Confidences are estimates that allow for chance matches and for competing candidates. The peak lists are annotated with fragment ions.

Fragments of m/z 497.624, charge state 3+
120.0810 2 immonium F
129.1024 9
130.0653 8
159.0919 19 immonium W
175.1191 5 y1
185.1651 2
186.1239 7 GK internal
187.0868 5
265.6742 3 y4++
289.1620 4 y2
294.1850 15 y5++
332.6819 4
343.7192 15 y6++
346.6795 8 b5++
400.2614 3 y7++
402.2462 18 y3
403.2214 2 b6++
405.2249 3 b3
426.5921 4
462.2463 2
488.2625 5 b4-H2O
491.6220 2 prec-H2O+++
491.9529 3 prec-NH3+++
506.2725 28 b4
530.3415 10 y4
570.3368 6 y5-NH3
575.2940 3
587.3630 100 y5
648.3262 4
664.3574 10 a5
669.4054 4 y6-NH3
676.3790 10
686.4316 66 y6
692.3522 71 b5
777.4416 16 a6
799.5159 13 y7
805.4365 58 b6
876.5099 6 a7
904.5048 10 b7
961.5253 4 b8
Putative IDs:
1) RTFTWLVGKINR - firm
PTMs: none; Molecular formula: C69H111N21O16; Matched intensity: 91%; Cleavages seen: 9 of 11; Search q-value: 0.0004

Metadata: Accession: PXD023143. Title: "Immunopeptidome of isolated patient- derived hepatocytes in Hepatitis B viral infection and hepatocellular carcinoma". Sample source (organism): Homo sapiens. Conditions of this sample: extract: HLA-I bound peptides (immunoprecipitation). The analysis was done without digesting the sample with a protease. Measured on Orbitrap Fusion Lumos (HCD).